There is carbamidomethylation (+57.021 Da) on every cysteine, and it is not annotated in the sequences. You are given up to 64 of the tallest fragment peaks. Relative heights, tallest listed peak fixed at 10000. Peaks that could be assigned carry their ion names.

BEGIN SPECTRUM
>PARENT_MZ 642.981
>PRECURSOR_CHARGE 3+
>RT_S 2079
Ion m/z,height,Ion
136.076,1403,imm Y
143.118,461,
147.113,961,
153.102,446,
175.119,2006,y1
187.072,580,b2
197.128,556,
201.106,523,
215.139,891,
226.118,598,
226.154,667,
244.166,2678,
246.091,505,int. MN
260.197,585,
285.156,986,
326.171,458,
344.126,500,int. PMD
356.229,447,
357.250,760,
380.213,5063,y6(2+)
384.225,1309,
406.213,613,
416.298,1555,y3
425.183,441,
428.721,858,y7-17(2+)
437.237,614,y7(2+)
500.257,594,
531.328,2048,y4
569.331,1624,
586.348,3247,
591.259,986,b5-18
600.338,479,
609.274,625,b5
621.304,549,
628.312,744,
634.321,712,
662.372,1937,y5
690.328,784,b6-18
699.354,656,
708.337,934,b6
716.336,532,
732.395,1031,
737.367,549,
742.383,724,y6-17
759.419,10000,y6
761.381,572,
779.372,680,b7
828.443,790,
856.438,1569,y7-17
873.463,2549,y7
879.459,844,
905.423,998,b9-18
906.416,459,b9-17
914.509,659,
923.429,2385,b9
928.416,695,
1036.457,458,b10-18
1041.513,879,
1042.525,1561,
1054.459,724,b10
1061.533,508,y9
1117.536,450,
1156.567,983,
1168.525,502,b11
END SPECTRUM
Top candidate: EGMKYVASGMNPMDLKR (almost certain, 99%)
Mods: none
Formula: C81H135N23O25S3
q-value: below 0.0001
Neutral mass: 1925.921 Da
Order not fixed by the main ion series: E1-G2, M3-Y5, L15-K16

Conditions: The sample was prepared from Burkholderia sp. H5.7(2011). Conditions of this sample: strain: SRS-46; genome: SAMN08567954; material: cells; treatment: untreated (no uranium); dose: 0 µM uranium; time: 1 day; medium: 4 M medium with 0.04% yeast extract. Proteolytic enzyme: trypsin. The peptides were measured on Q Exactive.